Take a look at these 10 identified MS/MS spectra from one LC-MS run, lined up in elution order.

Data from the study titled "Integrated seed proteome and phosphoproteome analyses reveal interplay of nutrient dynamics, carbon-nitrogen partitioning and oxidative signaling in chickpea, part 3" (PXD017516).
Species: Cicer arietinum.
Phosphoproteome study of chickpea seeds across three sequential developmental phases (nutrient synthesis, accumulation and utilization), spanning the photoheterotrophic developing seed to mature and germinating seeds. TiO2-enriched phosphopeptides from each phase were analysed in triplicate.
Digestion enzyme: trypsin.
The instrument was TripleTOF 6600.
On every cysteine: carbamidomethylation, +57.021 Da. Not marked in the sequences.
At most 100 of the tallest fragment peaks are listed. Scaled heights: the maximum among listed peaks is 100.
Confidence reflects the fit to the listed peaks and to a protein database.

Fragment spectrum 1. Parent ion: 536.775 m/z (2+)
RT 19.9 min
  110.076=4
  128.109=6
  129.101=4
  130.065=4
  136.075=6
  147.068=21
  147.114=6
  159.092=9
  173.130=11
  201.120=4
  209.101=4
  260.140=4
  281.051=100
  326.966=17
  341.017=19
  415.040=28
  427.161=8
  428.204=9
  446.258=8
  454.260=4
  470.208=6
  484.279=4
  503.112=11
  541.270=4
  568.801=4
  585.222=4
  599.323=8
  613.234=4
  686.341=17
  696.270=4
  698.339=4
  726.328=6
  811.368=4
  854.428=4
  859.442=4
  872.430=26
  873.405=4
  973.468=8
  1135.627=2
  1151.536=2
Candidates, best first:
#1 VTWSDSHIK | 99%
Modifications: none; Share of listed intensity explained: 28%; Protein: Xyloglucan endotransglucosylase/hydrolase (LOC101499308, A0A1S2YS43); Species: Cicer arietinum; Order not shown by the fragments: S6-I8
Peak assignments: 129.101 is y(1)-H2O | 147.114 is y(1) | 159.092 is imm. W | 173.130 is a(2) | 201.120 is b(2) | 428.204 is y(7)-NH3++ | 484.279 is y(4) | 599.323 is y(5) | 686.341 is y(6) | 854.428 is y(7)-H2O | 872.430 is y(7) | 973.468 is y(8)

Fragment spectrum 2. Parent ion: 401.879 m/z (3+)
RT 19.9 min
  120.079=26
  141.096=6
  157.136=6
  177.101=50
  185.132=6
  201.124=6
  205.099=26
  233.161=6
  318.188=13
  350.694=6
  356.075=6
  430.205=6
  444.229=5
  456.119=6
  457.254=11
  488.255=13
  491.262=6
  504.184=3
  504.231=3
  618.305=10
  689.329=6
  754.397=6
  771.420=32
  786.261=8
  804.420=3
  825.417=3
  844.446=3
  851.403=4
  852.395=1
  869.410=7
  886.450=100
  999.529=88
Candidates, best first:
#1 GFIDASRPGGAR | 99%
Modifications: none; Share of listed intensity explained: 76%; Protein: Plant UBX domain-containing protein 4-like (LOC101496165, A0A1S2XNN8); Species: Cicer arietinum; Order not shown by the fragments: G1-F2, S6-R7, G9-R12
Peak assignments: 120.079 is imm. F | 177.101 is a(2) | 205.099 is b(2) | 350.694 is y(7)++ | 430.205 is int. DASR | 457.254 is y(5) | 491.262 is y(10)-H2O++ | 754.397 is y(8)-NH3 | 771.420 is y(8) | 844.446 is b(8) | 869.410 is y(9)-NH3 | 886.450 is y(9) | 999.529 is y(10)

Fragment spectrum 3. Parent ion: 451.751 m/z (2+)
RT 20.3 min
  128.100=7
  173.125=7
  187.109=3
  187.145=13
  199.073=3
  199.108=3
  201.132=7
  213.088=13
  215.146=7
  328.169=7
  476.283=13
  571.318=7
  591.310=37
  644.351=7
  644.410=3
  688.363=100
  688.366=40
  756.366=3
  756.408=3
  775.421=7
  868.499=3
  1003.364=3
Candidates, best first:
#1 LTPDLSTR | 90%
Modifications: none; Share of listed intensity explained: 61%; Protein: Protein fluG (LOC101500433, A0A1S2Y255); Species: Cicer arietinum; Order not shown by the fragments: L1-T2, L5-R8
Peak assignments: 187.145 is a(2) | 199.108 is int. TP | 213.088 is int. PD | 476.283 is y(4) | 591.310 is y(5) | 688.363 is y(6)

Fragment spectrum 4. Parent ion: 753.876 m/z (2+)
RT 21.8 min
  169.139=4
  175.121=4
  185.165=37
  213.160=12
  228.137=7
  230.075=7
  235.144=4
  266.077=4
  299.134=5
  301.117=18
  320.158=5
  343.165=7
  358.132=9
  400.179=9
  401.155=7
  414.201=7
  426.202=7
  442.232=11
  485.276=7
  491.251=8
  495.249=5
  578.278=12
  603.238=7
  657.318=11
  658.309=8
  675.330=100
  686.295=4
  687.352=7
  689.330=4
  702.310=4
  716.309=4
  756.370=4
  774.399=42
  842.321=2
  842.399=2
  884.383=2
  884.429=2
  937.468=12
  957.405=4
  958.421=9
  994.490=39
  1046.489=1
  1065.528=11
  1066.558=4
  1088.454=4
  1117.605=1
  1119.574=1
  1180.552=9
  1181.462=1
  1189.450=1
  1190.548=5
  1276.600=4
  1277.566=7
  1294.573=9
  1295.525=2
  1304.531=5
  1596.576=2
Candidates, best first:
#1 VLNDAGYVPSNTEK | 99%
Modifications: none; Share of listed intensity explained: 73%; Protein: Ribonuclease 2 (LOC101515174, A0A1S2YVU3); Species: Cicer arietinum; Order not shown by the fragments: V1-L2, N11-K14
Peak assignments: 185.165 is a(2) | 213.160 is b(2) | 228.137 is int. LN | 299.134 is int. PSN | 301.117 is int. NDA | 343.165 is int. LND | 414.201 is int. LNDA | 442.232 is b(4) | 491.251 is y(4) | 495.249 is b(5)-H2O | 578.278 is y(5) | 657.318 is y(6)-H2O | 658.309 is y(6)-NH3 | 675.330 is y(6) | 774.399 is y(7) | 937.468 is y(8) | 994.490 is y(9) | 1065.528 is y(10) | 1180.552 is y(11) | 1276.600 is y(12)-H2O | 1277.566 is y(12)-NH3 | 1294.573 is y(12)

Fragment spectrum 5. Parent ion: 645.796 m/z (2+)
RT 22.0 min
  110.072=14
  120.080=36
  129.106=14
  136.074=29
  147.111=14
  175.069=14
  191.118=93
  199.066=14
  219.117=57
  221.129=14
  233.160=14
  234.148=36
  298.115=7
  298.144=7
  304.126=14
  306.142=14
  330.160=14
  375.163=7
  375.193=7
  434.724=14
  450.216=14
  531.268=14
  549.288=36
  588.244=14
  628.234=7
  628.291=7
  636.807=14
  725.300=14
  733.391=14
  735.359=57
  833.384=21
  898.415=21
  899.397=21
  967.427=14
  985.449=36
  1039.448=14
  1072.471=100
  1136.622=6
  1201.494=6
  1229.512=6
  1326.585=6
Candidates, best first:
#1 AFSSYGEVTDSK | 99%
Modifications: none; Share of listed intensity explained: 61%; Protein: Glycine-rich RNA-binding protein-like (LOC101506890, A0A1S2YNJ3); Species: Cicer arietinum; Order not shown by the fragments: A1-F2, G6-E7, T9-D10
Peak assignments: 120.080 is imm. F | 136.074 is imm. Y | 147.111 is y(1) | 191.118 is a(2) | 234.148 is y(2) | 306.142 is b(3) | 375.163 is b(4)-H2O | 450.216 is y(4) | 531.268 is y(5)-H2O | 549.288 is y(5) | 735.359 is y(7) | 898.415 is y(8) | 967.427 is y(9)-H2O | 985.449 is y(9) | 1039.448 is b(10)-H2O | 1072.471 is y(10)

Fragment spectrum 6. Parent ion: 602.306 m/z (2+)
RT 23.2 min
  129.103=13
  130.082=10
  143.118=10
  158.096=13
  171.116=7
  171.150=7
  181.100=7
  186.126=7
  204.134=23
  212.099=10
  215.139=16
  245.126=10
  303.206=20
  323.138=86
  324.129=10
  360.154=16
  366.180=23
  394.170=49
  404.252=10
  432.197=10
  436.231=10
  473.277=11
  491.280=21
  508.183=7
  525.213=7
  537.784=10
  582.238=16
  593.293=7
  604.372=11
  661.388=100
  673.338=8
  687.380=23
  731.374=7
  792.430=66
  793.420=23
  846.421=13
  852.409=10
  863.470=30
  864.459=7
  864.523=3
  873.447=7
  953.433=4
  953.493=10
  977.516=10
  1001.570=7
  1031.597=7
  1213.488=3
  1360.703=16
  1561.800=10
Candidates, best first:
#1 EPNAMGLSTVGK | 99%
Modifications: none; Share of listed intensity explained: 61%; Protein: NAD(P)H-hydrate epimerase (LOC101502031, A0A1S2YAW8); Species: Cicer arietinum; Order not shown by the fragments: G11-K12
Peak assignments: 129.103 is y(1)-H2O | 186.126 is y(2)-H2O | 204.134 is y(2) | 303.206 is y(3) | 323.138 is b(3)-H2O | 394.170 is b(4)-H2O | 404.252 is y(4) | 473.277 is y(5)-H2O | 491.280 is y(5) | 525.213 is b(5)-H2O | 537.784 is y(11)++ | 582.238 is b(6)-H2O | 593.293 is precursor-H2O++ | 604.372 is y(6) | 661.388 is y(7) | 792.430 is y(8) | 863.470 is y(9) | 977.516 is y(10)

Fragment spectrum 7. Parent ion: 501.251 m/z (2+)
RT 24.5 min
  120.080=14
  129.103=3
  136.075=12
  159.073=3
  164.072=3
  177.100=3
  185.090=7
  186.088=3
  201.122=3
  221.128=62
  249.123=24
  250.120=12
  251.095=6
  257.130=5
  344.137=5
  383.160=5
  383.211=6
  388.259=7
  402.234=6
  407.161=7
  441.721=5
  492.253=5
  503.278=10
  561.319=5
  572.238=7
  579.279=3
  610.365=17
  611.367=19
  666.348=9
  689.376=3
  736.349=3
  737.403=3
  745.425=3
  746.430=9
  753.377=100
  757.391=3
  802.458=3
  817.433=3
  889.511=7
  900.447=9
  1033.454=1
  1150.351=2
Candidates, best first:
#1 TFSYDQLK | 99%
Modifications: none; Share of listed intensity explained: 61%; Protein: Villin-3-like (LOC101512162, A0A1S2Z2H8); Species: Cicer arietinum; Order not shown by the fragments: Q6-K8
Peak assignments: 120.080 is imm. F | 129.103 is y(1)-H2O | 136.075 is imm. Y | 221.128 is a(2) | 249.123 is b(2) | 388.259 is y(3) | 441.721 is y(7)-H2O++ | 492.253 is precursor-H2O++ | 503.278 is y(4) | 666.348 is y(5) | 736.349 is y(6)-NH3 | 753.377 is y(6) | 900.447 is y(7)

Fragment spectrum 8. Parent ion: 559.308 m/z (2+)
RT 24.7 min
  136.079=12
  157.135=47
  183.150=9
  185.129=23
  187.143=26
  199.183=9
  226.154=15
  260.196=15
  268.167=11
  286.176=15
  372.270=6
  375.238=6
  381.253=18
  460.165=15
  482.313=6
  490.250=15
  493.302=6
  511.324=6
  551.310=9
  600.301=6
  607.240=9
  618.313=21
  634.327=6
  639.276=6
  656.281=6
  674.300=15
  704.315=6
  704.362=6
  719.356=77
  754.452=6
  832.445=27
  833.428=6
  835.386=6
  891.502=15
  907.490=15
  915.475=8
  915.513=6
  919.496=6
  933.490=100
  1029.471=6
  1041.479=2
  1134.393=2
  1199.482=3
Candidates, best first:
#1 AITLTQDDLK | 99%
Modifications: none; Share of listed intensity explained: 63%; Protein: ribose-5-phosphate isomerase (LOC101498920, A0A1S2XUF2); Species: Cicer arietinum; Order not shown by the fragments: A1-I2, L9-K10
Peak assignments: 157.135 is a(2) | 185.129 is b(2) | 260.196 is y(2) | 268.167 is b(3)-H2O | 286.176 is b(3) | 381.253 is b(4)-H2O | 460.165 is int. TQDD | 490.250 is y(4) | 600.301 is y(5)-H2O | 618.313 is y(5) | 719.356 is y(6) | 832.445 is y(7) | 915.475 is y(8)-H2O | 933.490 is y(8)

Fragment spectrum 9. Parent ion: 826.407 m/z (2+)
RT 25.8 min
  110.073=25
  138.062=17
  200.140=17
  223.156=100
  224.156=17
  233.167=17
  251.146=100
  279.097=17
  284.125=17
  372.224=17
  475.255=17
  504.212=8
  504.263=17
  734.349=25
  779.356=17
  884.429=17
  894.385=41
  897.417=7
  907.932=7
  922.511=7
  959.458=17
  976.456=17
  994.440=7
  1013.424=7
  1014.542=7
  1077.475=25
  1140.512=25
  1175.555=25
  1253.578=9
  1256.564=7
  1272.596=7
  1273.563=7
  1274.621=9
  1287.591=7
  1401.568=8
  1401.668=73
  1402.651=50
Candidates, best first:
#1 HIPEGAALESEWNAK | 90%
Modifications: none; Share of listed intensity explained: 48%; Protein: transketolase (LOC101500139, A0A1S2YLD1); Species: Cicer arietinum; Order not shown by the fragments: H1-I2, P3-E4, G5-A7, L8-E9, S10-K15
Peak assignments: 110.073 is imm. H | 223.156 is a(2) | 251.146 is b(2) | 734.349 is y(6) | 959.458 is y(8)-NH3 | 976.456 is y(8) | 1175.555 is y(11) | 1287.591 is y(12)-NH3 | 1401.668 is y(13)

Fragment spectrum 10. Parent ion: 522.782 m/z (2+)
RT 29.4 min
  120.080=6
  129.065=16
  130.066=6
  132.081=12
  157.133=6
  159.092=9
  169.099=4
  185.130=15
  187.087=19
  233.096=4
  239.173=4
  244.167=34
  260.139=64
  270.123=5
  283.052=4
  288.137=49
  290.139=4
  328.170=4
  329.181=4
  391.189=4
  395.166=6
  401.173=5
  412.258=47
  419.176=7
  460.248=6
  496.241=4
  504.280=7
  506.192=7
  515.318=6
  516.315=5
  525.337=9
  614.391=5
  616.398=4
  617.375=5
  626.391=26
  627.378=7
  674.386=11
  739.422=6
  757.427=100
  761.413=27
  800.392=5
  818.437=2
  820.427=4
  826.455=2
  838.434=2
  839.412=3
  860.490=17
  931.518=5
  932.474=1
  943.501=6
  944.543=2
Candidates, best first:
#1 TWMTIPAPK | 99%
Modifications: none; Share of listed intensity explained: 60%; Protein: Aldehyde dehydrogenase family 7 member A1 (LOC101513733, A0A1S2XGM0); Species: Cicer arietinum; Order not shown by the fragments: P6-A7, P8-K9
Peak assignments: 159.092 is imm. W | 169.099 is int. PA | 233.096 is int. MT | 244.167 is y(2) | 260.139 is a(2) | 270.123 is b(2)-H2O | 288.137 is b(2) | 412.258 is y(4) | 419.176 is b(3) | 525.337 is y(5) | 626.391 is y(6) | 739.422 is y(7)-H2O | 757.427 is y(7) | 943.501 is y(8)